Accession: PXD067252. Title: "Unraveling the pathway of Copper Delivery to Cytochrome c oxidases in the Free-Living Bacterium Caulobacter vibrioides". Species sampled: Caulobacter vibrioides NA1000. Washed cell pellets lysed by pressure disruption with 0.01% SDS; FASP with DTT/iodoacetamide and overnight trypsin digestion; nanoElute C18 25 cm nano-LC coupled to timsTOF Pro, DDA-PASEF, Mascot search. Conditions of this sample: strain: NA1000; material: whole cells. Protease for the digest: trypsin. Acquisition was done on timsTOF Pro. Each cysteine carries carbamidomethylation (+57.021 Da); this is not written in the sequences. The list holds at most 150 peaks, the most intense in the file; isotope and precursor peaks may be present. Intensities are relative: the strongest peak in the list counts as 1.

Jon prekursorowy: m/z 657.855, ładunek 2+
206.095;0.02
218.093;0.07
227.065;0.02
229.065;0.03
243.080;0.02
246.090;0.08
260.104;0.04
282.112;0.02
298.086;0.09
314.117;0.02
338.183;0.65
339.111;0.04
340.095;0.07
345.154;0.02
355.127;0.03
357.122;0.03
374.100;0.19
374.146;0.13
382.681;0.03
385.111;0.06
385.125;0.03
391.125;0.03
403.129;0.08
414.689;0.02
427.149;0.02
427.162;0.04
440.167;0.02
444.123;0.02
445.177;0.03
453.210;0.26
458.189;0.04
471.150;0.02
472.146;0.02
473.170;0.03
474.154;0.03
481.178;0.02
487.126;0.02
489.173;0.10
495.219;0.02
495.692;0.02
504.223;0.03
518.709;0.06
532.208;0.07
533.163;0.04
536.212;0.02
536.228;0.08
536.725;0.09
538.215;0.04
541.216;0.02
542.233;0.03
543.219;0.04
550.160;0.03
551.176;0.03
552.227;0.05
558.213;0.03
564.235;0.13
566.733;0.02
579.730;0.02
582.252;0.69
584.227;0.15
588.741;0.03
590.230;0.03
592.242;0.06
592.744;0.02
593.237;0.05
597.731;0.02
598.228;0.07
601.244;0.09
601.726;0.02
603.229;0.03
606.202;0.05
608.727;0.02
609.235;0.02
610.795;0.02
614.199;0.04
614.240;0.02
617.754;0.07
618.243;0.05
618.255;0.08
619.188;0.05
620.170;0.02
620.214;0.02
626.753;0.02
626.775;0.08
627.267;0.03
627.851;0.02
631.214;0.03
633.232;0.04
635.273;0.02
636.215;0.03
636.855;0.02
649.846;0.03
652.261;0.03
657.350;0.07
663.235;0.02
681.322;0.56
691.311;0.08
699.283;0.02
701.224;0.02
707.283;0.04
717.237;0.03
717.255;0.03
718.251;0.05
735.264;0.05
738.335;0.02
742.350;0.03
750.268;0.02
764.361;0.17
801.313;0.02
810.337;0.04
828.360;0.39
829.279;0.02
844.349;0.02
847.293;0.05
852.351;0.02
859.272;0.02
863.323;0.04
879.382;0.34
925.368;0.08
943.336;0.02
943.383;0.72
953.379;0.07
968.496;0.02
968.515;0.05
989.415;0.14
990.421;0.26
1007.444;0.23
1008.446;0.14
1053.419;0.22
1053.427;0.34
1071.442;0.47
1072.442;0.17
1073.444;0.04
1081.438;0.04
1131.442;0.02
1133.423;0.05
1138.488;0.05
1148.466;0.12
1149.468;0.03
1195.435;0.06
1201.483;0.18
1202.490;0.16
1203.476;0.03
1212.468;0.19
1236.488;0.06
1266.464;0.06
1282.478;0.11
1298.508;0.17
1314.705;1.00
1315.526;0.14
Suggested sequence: PRTHKIEDYR
Reliability: 70%
Lower-ranked matches: other - 30%
Observed mass: 1313.695 Da
Peak labels: 338.18 = y2 | 453.21 = y3 | 564.24 = y4-H2O | 582.25 = y4